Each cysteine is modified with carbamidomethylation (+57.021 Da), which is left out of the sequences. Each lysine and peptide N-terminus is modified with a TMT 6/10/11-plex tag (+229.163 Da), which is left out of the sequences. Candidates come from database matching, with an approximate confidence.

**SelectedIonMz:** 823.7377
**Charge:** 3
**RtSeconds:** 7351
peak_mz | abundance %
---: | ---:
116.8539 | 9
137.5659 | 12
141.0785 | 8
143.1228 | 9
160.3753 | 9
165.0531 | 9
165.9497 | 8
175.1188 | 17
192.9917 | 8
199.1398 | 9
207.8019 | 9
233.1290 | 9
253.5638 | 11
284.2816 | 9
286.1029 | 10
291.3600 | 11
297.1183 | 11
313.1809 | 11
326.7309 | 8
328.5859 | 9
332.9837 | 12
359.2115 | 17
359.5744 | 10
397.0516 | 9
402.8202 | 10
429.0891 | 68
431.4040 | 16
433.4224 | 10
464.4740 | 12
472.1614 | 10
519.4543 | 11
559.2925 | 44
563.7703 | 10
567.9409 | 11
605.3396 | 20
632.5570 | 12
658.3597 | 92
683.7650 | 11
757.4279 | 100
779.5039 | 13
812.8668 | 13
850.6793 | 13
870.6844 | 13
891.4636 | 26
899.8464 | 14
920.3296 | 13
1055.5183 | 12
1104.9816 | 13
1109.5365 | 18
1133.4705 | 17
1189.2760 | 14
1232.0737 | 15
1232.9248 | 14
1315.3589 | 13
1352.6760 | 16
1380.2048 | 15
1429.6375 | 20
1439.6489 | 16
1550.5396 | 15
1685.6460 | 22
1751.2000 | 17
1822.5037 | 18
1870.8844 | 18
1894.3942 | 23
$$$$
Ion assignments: y1 = 175.1188 | b1 = 359.2115 | b3 = 559.2925 | y5 = 605.3396 | b4 = 658.3597 | b5 = 757.4279 | y8 = 891.4636 | y10 = 1109.5365 | y14 = 1439.6489
Peptide: EAEVVLCGGSESMSQAPYAVR
Reliability: fairly confident, 90%
Not ruled out: none
Elemental formula: C101[13C]4H170N27[15N]O36S2
Theoretical neutral mass: 2468.1879 Da
Precursor error: +1.4 ppm
Cleavages seen: 9 of 20
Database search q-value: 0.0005
From protein: Acetyl-CoA acyltransferase 2 (A0A3Q2ECR0)
Organism: Cyprinodon variegatus
Observed mass: 2468.191 Da
Order not shown by the fragments: A2-E3, L6-C7, G8-E11, S12-M13, S14-A16, P17-V20

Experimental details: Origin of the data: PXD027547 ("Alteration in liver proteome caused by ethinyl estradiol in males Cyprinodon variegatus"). Sample from Cyprinodon variegatus. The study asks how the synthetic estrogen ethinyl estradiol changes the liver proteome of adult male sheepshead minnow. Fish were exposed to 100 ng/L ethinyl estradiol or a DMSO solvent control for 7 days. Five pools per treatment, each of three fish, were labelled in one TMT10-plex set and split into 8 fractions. The sample: run type: fraction series; material: liver; sex: male; TMT mix: 5 ethinyl estradiol 100 ng/L pools and 5 solvent control (DMSO) pools; time: 7 days exposure. The proteins underwent trypsin digestion. MS/MS acquired on LTQ Orbitrap Elite.